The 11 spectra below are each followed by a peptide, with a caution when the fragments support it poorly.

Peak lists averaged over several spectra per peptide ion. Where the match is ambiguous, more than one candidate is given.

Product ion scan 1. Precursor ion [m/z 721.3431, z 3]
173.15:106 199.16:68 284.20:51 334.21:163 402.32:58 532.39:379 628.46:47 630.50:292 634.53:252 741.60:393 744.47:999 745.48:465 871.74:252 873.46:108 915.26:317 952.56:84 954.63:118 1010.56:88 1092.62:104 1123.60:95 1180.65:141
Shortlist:
  FDASIFLTSGNHQPDEVER: 0.90
PTMs: none
Theoretical neutral mass: 2161.0076 Da
Fragment annotation: 334.21: b3, 532.39: y4, 634.53: y11++, 741.60: y13++, 744.47: y6, 745.48: y6 iso1, 871.74: y15++ or b16-H2O++, 915.26: y16++, 954.63: a9, 1123.60: y9, 1180.65: y10

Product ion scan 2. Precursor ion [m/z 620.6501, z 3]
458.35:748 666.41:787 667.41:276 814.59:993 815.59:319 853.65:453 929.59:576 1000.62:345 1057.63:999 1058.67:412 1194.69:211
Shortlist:
  HQSELAHGAN(deam)AGLDIAVR: 0.90
PTMs: deamidation on N10
Theoretical neutral mass: 1858.9286 Da
Fragment annotation: 458.35: y4, 666.41: b6, 667.41: b6 iso1, 814.59: y8, 815.59: y8 iso1, 929.59: y9, 1000.62: y10, 1057.63: y11, 1058.67: y11 iso1, 1194.69: y12

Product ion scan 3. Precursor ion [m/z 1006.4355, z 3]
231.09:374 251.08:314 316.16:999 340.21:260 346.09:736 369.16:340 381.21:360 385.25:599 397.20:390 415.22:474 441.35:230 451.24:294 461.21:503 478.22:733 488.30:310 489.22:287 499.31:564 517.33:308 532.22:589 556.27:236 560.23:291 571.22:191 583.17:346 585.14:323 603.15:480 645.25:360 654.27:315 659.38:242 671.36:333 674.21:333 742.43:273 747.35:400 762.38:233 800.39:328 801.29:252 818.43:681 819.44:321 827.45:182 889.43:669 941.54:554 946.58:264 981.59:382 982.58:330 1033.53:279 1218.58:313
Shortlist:
  FSDQPTAAAGSAGAADPFASAAAAADDDDLYS: 0.60
Fragment annotation: 478.22: b4, 659.38: b6-NH3, 747.35: b7, 818.43: b8, 819.44: b8 iso1, 889.43: b9, 946.58: b21++ or b10, 1033.53: b11

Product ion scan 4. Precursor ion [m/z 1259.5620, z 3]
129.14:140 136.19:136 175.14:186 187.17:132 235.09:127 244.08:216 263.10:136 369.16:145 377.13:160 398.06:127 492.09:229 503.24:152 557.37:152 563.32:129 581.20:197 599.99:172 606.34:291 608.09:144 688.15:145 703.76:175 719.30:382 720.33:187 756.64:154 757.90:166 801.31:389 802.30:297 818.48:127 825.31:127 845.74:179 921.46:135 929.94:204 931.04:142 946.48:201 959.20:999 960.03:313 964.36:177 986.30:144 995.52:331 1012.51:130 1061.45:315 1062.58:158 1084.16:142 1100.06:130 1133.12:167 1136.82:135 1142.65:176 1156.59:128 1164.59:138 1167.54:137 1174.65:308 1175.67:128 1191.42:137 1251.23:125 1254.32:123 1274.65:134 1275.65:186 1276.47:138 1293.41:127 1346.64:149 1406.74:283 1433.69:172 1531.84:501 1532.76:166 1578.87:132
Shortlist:
  KYNNPAIYVTEN(deam)GM(ox)DEEDDQSATLDQVLNDTTR: 0.80
  KYNNPAIYVTENGM(ox)DEEDDQ(deam)SATLDQVLNDTTR: 0.15
The doubt is over which residue is modified.
Fragment annotation, assuming the first: 136.19: immonium Y, 175.14: y1, 377.13: y3, 492.09: y4, 503.24: b4-NH3, 606.34: y5, 719.30: y6, 720.33: y6 iso1, 801.31: b7, 818.48: y7, 946.48: y8, 964.36: b8, 1061.45: y9, 1062.58: y9 iso1, 1156.59: y20++ or y10-H2O, 1164.59: b10, 1174.65: y10, 1175.67: y10 iso1, 1275.65: y11, 1276.47: y11 iso1, 1346.64: y12, 1433.69: y13

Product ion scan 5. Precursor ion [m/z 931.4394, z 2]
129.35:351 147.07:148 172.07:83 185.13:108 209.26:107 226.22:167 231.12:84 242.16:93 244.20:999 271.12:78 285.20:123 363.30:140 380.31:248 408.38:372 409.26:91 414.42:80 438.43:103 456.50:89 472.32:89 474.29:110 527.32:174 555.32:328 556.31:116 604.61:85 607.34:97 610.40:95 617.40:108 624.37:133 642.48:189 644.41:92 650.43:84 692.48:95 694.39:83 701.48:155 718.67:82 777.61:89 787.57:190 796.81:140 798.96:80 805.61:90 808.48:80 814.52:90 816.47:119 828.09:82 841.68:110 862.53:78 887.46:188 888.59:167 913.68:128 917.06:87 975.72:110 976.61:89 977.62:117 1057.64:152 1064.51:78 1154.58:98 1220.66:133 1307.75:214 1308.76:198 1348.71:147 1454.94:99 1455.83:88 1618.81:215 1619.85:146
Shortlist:
  GNVHFSYGIADNLDDPK: 0.99
PTMs: none
Theoretical neutral mass: 1860.8642 Da
Fragment annotation: 129.35: y1-H2O, 147.07: y1, 172.07: b2, 226.22: y2-H2O, 244.20: y2, 271.12: b3, 380.31: a4, 408.38: b4, 409.26: b4 iso1, 474.29: y4, 527.32: a5, 555.32: b5, 556.31: b5 iso1, 624.37: b6-H2O, 642.48: b6, 701.48: y6, 787.57: b7-H2O or y14-H2O++, 805.61: b7, 816.47: y7, 862.53: b8, 887.46: y8, 975.72: b9, 1057.64: y10, 1220.66: y11, 1307.75: y12, 1308.76: y12 iso1, 1454.94: y13, 1455.83: y13 iso1, 1618.81: b15, 1619.85: b15 iso1

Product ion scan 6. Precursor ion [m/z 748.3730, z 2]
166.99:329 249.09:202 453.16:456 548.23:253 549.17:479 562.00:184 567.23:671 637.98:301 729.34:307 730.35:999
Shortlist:
  HGN(deam)GSLPDIESLQK: 0.50
  HGNGSLPDIESLQ(deam)K: 0.10
The doubt is over which residue is modified.
Fragment annotation, assuming the first: 166.99: a2, 549.17: b6-H2O, 567.23: b6

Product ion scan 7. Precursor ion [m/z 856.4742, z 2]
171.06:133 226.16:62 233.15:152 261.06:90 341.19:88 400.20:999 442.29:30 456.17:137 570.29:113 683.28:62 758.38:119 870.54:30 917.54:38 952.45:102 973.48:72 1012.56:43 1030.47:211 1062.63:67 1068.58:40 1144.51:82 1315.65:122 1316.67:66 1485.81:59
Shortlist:
  ILGLGDLGSQGMGIPVGK: 0.90
PTMs: none
Theoretical neutral mass: 1710.9338 Da
Fragment annotation: 400.20: y4, 570.29: y6, 683.28: y7-H2O, 758.38: y8, 973.48: y10, 1012.56: y11-H2O, 1030.47: y11, 1315.65: y14, 1316.67: y14 iso1, 1485.81: y16

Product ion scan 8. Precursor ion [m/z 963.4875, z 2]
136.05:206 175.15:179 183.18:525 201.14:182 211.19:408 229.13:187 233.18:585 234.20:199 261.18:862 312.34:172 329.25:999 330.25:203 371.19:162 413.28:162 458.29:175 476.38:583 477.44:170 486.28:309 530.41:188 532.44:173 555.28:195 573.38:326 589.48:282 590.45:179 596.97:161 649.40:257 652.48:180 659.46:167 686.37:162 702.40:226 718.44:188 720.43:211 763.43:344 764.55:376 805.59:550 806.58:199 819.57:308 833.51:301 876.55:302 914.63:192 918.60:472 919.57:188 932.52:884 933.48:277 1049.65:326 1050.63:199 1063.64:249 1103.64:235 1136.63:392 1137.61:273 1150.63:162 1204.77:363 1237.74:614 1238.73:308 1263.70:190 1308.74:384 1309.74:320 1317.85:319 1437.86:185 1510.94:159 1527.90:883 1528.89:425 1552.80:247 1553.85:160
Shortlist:
  FLLDEATSMLSEIFPGR: 0.99
PTMs: none
Theoretical neutral mass: 1924.9605 Da
Fragment annotation: 175.15: y1, 233.18: a2, 261.18: b2, 312.34: y3-NH3, 329.25: y3, 458.29: y4-H2O, 476.38: y4, 477.44: y4 iso1, 589.48: y5, 718.44: y6, 805.59: y7, 806.58: y7 iso1, 833.51: y15++, 918.60: y8, 919.57: y8 iso1, 1049.65: y9, 1050.63: y9 iso1, 1103.64: b10-H2O, 1136.63: y10, 1137.61: y10 iso1, 1237.74: y11, 1238.73: y11 iso1, 1308.74: y12, 1309.74: y12 iso1, 1437.86: y13, 1552.80: y14, 1553.85: y14 iso1

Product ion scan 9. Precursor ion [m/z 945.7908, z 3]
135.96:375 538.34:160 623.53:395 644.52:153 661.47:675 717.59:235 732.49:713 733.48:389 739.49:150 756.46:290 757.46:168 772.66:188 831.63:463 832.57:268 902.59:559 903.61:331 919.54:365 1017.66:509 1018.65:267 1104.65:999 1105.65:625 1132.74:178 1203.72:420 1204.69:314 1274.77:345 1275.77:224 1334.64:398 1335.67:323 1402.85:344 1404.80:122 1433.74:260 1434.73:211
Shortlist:
  HIDTASMYGTEGAVGAAVSDAVAAGAVTSR: 0.90
PTMs: none
Theoretical neutral mass: 2834.3505 Da
Fragment annotation: 538.34: b5, 644.52: y7-NH3, 661.47: y7, 717.59: b14++, 732.49: y8, 733.48: y8 iso1, 756.46: b7, 757.46: b7 iso1, 772.66: b16-H2O++, 831.63: y9, 832.57: y9 iso1, 902.59: y10, 903.61: y10 iso1, 919.54: b8, 1017.66: y11, 1018.65: y11 iso1, 1104.65: y12, 1105.65: y12 iso1, 1203.72: y13, 1204.69: y13 iso1, 1274.77: y14, 1275.77: y14 iso1, 1334.64: b13, 1335.67: b13 iso1, 1402.85: y16, 1433.74: b14, 1434.73: b14 iso1

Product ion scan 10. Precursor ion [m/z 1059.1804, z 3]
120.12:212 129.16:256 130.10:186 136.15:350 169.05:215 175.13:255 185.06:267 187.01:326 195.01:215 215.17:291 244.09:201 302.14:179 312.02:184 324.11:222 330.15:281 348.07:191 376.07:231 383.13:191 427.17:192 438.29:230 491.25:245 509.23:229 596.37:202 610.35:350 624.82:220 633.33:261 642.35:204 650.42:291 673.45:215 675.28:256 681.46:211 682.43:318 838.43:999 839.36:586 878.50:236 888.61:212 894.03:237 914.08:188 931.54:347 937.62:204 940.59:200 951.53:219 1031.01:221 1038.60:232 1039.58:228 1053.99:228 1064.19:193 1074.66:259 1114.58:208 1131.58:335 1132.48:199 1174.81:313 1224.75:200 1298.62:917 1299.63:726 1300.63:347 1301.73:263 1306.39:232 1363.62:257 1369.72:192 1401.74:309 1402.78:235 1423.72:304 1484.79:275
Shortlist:
  GHENATAEN(deam)GPWVITLDAPSYIPVMQHAR: 0.98
PTMs: deamidation on N9
Theoretical neutral mass: 3174.5193 Da
Fragment annotation: 136.15: immonium Y, 175.13: y1, 195.01: b2, 324.11: b3, 383.13: y3, 438.29: b4, 491.25: b5-H2O, 509.23: b5, 610.35: b6, 633.33: b12++, 642.35: y5, 681.46: b7, 838.43: y7, 839.36: y7 iso1, 951.53: y8, 1114.58: y9, 1174.81: y21-H2O++, 1298.62: y11, 1299.63: y11 iso1, 1369.72: y12 or y25++, 1484.79: y13

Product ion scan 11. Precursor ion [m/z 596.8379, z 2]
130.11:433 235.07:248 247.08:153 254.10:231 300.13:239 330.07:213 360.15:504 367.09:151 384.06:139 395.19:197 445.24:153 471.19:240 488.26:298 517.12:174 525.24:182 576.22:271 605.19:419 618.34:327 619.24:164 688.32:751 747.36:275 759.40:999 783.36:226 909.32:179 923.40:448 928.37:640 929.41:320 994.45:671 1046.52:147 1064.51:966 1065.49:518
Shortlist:
  KAAYALSQNVK: 0.99
PTMs: none
Theoretical neutral mass: 1191.6612 Da
Fragment annotation: 254.10: b3-NH3, 360.15: y3, 471.19: y4-NH3, 488.26: y4, 618.34: b6, 619.24: b6 iso1, 688.32: y6, 759.40: y7, 1046.52: b10, 1064.51: y10, 1065.49: y10 iso1

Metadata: This sample is of Zea mays origin. Tandem mass spectra were obtained by HCD. Low-resolution MS/MS; allow 0.5 m/z on fragment masses.